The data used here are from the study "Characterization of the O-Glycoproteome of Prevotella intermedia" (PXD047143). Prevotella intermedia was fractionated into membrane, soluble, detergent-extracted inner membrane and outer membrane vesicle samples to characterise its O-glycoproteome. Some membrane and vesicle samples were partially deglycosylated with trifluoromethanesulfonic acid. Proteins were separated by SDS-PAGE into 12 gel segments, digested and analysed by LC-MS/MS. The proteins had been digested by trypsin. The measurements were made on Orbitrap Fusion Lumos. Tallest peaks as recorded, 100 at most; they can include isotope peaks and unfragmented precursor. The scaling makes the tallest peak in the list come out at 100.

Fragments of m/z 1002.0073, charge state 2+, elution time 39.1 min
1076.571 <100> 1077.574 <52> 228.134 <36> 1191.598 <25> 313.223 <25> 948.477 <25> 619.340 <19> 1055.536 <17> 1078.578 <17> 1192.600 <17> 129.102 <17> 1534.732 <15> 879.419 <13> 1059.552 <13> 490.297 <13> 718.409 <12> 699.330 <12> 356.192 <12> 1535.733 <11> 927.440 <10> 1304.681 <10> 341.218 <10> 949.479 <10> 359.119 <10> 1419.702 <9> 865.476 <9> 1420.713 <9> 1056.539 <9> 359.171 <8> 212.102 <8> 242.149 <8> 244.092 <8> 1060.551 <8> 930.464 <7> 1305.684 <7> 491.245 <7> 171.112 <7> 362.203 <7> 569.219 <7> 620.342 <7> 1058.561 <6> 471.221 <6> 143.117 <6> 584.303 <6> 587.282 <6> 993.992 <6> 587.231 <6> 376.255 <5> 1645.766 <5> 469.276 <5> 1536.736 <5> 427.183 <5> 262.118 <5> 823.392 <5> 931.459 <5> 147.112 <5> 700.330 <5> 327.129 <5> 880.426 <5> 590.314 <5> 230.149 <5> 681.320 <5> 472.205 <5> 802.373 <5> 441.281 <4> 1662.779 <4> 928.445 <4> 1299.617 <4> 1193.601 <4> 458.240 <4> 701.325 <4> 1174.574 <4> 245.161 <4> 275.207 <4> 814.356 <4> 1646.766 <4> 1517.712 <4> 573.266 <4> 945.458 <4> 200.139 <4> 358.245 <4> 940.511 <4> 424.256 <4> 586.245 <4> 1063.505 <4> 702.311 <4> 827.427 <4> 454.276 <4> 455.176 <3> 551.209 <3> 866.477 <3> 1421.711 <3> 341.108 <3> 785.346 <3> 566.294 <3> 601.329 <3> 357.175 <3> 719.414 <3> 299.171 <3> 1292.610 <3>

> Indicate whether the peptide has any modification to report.
No reportable modification.

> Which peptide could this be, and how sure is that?
- IGGLQDDIDPNFVENTKK 99%

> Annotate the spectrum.
147.11: y1 +K; 275.21: y2 +K; 376.26: y3 +T; 490.30: y4 +N; 619.34: y5 +E; 718.41: y6 +V; 865.48: y7 +F; 1076.57: y9 +PN; 1191.60: y10 +D; 1304.68: y11 +I; 1419.70: y12 +D; 1534.73: y13 +D; 1662.78: y14 +Q; 945.46: y17++ +GGL; 171.11: b2 +IG; 228.13: b3 +G; 341.22: b4 +L; 469.28: b5 +Q; 584.30: b6 +D; 699.33: b7 +D; 927.44: b9 +ID; 129.10: y1-H2O; 358.25: y3-H2O; 601.33: y5-H2O; 1058.56: y9-H2O; 1059.55: y9-NH3; 1174.57: y10-NH3; 1517.71: y13-NH3; 1645.77: y14-NH3; 823.39: y14-NH3++; 566.29: b6-H2O; 681.32: b7-H2O; 143.12: a2; 200.14: a3; 313.22: a4; 441.28: a5; 212.10: PN internal; 230.15: TK internal; 242.15: LQ internal; 244.09: QD internal; 262.12: NF internal; 299.17: GLQ internal; 327.13: DPN internal; 356.19: GGLQ internal; 357.18: LQD internal; 359.12: QDD internal; 359.17: PNF internal; 458.24: PNFV internal; 472.21: LQDD internal; 587.28: PNFVE internal; 701.33: PNFVEN internal; 620.34: y5 iso1; 700.33: b7 iso1; 719.41: y6 iso1; 866.48: y7 iso1; 928.45: b9 iso1; 1060.55: y9-NH3 iso1; 1077.57: y9 iso1; 1078.58: y9 iso2; 1192.60: y10 iso1; 1193.60: y10 iso2; 1305.68: y11 iso1; 1420.71: y12 iso1; 1421.71: y12 iso2; 1535.73: y13 iso1; 1536.74: y13 iso2; 1646.77: y14-NH3 iso1

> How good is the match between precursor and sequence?
From the calculated m/z, 1002.0076, an error of -0.3 ppm follows.